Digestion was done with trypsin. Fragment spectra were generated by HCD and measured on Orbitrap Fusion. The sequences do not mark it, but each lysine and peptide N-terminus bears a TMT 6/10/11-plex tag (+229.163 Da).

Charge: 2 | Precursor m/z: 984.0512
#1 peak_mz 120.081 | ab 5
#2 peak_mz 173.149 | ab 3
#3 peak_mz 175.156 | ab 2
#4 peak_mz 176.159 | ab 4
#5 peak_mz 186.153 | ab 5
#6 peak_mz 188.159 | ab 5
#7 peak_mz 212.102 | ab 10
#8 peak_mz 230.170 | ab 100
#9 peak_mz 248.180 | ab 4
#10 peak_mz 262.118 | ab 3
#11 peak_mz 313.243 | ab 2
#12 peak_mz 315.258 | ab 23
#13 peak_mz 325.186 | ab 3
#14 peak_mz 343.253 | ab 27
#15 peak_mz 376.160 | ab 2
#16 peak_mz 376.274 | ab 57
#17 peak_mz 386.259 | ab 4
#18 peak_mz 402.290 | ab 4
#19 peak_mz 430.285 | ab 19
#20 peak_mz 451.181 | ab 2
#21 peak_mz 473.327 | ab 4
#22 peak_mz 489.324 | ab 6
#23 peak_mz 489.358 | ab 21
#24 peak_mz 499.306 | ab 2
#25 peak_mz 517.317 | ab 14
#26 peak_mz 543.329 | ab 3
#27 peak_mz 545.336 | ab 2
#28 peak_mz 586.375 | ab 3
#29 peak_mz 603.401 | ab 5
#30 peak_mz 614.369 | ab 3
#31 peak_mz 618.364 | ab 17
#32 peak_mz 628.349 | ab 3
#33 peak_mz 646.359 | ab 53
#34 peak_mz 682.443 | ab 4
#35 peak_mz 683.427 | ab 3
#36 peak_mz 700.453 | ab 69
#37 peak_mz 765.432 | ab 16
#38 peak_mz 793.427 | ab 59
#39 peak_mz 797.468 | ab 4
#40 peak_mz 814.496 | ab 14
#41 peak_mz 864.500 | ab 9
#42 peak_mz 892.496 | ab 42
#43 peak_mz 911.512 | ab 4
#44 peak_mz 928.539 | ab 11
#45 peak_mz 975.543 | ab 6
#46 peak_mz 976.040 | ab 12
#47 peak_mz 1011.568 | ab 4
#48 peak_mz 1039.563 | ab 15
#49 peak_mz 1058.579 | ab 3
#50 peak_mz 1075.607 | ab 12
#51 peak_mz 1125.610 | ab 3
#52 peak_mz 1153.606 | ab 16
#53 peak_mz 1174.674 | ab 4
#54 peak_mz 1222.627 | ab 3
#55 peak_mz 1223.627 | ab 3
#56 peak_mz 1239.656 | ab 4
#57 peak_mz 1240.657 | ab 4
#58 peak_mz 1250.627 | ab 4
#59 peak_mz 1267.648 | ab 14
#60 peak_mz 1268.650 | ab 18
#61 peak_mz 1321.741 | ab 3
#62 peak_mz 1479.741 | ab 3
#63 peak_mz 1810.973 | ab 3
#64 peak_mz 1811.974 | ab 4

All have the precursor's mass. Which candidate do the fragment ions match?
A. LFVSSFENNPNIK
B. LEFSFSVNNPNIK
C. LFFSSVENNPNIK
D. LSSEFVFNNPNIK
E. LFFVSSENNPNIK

D; LSSEFVFNNPNIK. A count of matched b and y ions gives 10 for A, 10 for B, 10 for C, 18 for D and 10 for E.

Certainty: very high, 99%
Peaks accounted for: {"230.170": "intact tag", "700.453": "y_4", "793.427": "b_5", "376.274": "y_1", "646.359": "b_4", "892.496": "b_6", "343.253": "b_1", "315.258": "a_1", "489.358": "y_2", "430.285": "b_2", "1268.650": "b_9 iso1", "618.364": "a_4", "1153.606": "b_8", "765.432": "a_5", "1039.563": "b_7", "814.496": "y_5", "1267.648": "b_9", "517.317": "b_3", "1075.607": "y_7", "976.040": "parent-NH3^2 iso1", "928.539": "y_6", "212.102": "internal-NP", "864.500": "a_6", "975.543": "parent-NH3^2", "489.324": "a_3", "603.401": "y_3", "120.081": "immonium F", "1240.657": "a_9 iso1", "402.290": "a_2", "1174.674": "y_8", "1239.656": "a_9", "797.468": "y_5-NH3", "1250.627": "b_9-NH3", "1011.568": "a_7", "911.512": "y_6-NH3", "682.443": "y_4-H2O", "628.349": "b_4-H2O", "586.375": "y_3-NH3", "1058.579": "y_7-NH3", "1125.610": "a_8", "262.118": "internal-FN", "1321.741": "y_9", "325.186": "internal-PNI", "683.427": "y_4-NH3", "451.181": "internal-SSEF", "376.160": "internal-FNN", "499.306": "b_3-H2O"}